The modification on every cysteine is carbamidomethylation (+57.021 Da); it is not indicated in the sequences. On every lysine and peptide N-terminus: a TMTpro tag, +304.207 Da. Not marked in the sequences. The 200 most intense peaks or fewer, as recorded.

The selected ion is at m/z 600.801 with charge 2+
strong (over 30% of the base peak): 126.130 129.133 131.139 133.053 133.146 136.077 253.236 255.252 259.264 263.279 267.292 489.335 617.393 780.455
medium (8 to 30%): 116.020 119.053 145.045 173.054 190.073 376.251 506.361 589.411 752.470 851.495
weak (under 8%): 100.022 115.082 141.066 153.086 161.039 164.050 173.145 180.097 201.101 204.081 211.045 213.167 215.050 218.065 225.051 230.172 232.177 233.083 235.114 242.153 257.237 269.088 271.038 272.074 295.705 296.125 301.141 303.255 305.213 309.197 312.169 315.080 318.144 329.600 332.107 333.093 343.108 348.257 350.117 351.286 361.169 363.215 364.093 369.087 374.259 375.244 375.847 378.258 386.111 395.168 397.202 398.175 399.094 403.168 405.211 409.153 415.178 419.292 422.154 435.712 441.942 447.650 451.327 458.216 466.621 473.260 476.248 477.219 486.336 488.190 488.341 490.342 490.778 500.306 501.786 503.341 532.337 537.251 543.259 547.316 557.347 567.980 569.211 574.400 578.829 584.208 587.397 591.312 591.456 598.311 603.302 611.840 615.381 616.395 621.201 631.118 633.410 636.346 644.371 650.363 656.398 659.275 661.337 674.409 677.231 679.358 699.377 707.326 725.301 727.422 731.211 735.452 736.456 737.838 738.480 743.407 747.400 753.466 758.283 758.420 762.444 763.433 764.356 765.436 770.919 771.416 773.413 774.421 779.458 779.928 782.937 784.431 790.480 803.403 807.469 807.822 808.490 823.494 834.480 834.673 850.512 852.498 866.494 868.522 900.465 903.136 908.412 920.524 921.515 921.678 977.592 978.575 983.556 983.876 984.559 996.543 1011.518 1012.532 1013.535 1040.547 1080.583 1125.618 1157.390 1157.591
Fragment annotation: 584.208 is y5, 376.251 is b1, 489.335 is b2, 617.393 is b3, 780.455 is b4, 851.495 is b5, 1011.518 is b6, 173.054 is y2-NH3, 762.444 is b4-H2O, 763.433 is b4-NH3, 348.257 is a1, 823.494 is a5, 405.211 is int(LQY), 476.248 is int(LQYA), 136.077 is imm(Y), 305.213 is whole tag, 126.130 is tag reporter, 129.133 is tag reporter, 131.139 is tag reporter, 133.146 is tag reporter, 490.342 is b2 M+1, 852.498 is b5 M+1
Likeliest peptide: ALQYACGN, probability 90%
Molecular formula: C45[13C]7H82N12[15N]2O16S | Calculated mass: 1199.5929 Da | Cleavages seen: 6 of 7 | Order not fixed by the main ion series: G7-N8

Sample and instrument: Taxonomy: Cricetulus griseus. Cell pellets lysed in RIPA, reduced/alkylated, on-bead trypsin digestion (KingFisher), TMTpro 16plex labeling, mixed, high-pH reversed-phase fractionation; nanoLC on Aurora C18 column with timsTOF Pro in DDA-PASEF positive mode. Recorded for this sample: run type: fraction series; strain: CHO-K1 GS; material: cells; extract: tryptic peptides, high pH reversed-phase fraction; fraction: fraction 2. Proteolysis: trypsin. The experiment used timsTOF Pro as its mass spectrometer.